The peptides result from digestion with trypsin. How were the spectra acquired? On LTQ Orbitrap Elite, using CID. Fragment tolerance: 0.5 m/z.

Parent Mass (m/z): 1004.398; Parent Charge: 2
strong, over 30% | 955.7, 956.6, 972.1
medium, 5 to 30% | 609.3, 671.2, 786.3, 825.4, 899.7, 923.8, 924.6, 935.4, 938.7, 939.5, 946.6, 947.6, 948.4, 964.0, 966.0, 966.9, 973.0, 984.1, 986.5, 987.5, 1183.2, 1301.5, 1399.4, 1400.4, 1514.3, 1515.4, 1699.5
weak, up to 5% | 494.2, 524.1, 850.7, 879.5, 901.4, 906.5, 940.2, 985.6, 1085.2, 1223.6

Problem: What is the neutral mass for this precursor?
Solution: 2006.781 Da, calculated as (m/z − 1.00728) × 2.

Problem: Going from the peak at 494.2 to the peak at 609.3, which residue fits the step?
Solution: Delta = 115.1; match: aspartate (D) (residue mass 115.0).

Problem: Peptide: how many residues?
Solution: Length: 17 residues.

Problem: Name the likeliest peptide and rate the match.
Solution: PLVALDTDS[Phospho]DDDFDM[Oxidation]SR
Confidence: 98%

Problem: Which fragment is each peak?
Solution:
- 494.2: b5
- 524.1: y4
- 609.3: b6
- 671.2: y5
- 786.3: y6
- 825.4: b8
- 850.7: y15-H3PO4 2+
- 901.4: y7
- 955.7: parent-H3PO4 2+
- 1085.2: y9-H3PO4
- 1183.2: y9
- 1301.5: y11-H3PO4
- 1399.4: y11
- 1400.4: y11 isotope
- 1514.3: y12
- 1515.4: y12 isotope
- 1699.5: y15-H3PO4

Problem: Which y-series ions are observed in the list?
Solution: y4, y5, y6, y7, y9, y11 and y12.

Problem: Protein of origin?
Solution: Protein FAM219A (Fam219a, Q9D772), residues 79 to 95.